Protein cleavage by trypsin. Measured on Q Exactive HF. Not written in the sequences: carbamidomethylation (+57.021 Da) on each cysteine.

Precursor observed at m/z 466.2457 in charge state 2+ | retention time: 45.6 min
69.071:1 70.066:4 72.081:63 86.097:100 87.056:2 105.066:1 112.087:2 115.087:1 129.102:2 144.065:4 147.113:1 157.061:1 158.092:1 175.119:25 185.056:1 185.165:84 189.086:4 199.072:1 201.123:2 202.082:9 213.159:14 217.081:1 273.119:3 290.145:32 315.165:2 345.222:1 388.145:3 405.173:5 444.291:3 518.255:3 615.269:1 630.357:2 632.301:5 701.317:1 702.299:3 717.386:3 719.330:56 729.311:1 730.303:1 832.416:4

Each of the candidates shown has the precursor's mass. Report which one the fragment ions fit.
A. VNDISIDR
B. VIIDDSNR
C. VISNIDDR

Answer: C

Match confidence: very strong, 99%
Peaks accounted for:
immonium V 72.081
immonium L/I 86.097
immonium N 87.056
immonium R-NH3 112.087
y1-NH3 158.092
y1 175.119
a2 185.165
int IS 201.123
int SN 202.082
b2 213.159
y2-NH3 273.119
y2 290.145
int ISN 315.165
y3-NH3 388.145
y3 405.173
y4 518.255
y5-NH3 615.269
y5 632.301
y6-H2O 701.317
y6-NH3 702.299
y6 719.330
y7 832.416